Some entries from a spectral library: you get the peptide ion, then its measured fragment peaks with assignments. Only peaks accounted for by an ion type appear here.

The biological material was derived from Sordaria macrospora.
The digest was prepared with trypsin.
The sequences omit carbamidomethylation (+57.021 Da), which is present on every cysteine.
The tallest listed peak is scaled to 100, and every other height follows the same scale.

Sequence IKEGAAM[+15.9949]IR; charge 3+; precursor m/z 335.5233
84.04 3 imm E-H2O
84.08 54 imm K-NH3
86.10 100 imm L/I
175.12 25 y1
258.14 5 KE internal
288.20 32 y2
371.24 27 y3-CH4SO
386.21 6 KEGA internal
435.24 27 y3
442.28 14 y4-CH4SO
446.24 7 y8^2
506.28 12 y4
570.33 23 b6
634.33 5 y6
763.37 21 y7
Estimated probability: 99%

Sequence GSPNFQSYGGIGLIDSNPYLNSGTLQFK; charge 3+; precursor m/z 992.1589
229.12 3 ID internal
233.13 13 PY-CO internal
261.12 9 PY internal
284.20 1 IGL internal
294.18 10 y2
299.10 1 DSN-H2O internal
317.11 2 DSN internal
356.16 1 b4
359.17 6 PNF internal
374.21 3 PYL internal
399.22 3 GLID internal
404.23 3 y3-H2O
405.21 4 y3-NH3
422.24 6 y3
430.20 2 IDSN internal
475.23 1 a5
485.21 2 b5-H2O
486.20 2 b5-NH3
487.23 10 PNFQ internal
503.22 7 b5
535.32 6 y4
574.26 3 PNFQS internal
613.27 3 b6-H2O
614.26 6 b6-NH3
631.28 5 b6
636.37 3 y5
693.39 14 y6
700.30 3 b7-H2O
718.30 3 b7
762.41 1 y7-H2O
780.43 21 y7
863.36 3 b8-H2O
876.44 5 y8-H2O
881.38 2 b8
894.47 42 y8
920.39 1 b9-H2O
977.40 1 b10-H2O
990.51 3 y18^2
995.42 1 b10
1007.55 35 y9
1090.49 3 b11-H2O
1091.47 4 b11-NH3
1108.49 3 b11
1147.51 1 b12-H2O
1148.50 3 b12-NH3
1165.52 5 b12
1170.61 16 y10
1249.64 4 y11-H2O
1250.64 5 y11-NH3
1260.58 4 b13-H2O
1267.67 100 y11
1278.59 5 b13
1364.68 1 y12-NH3
1391.68 3 b14
1450.71 1 y13-H2O
1451.70 2 y13-NH3
1468.74 3 y13
1565.74 1 y14-H2O
1566.73 5 y14-NH3
1583.77 7 y14
1690.74 1 b17-NH3
1696.87 1 y15
1707.78 2 b17
Estimated probability: 99%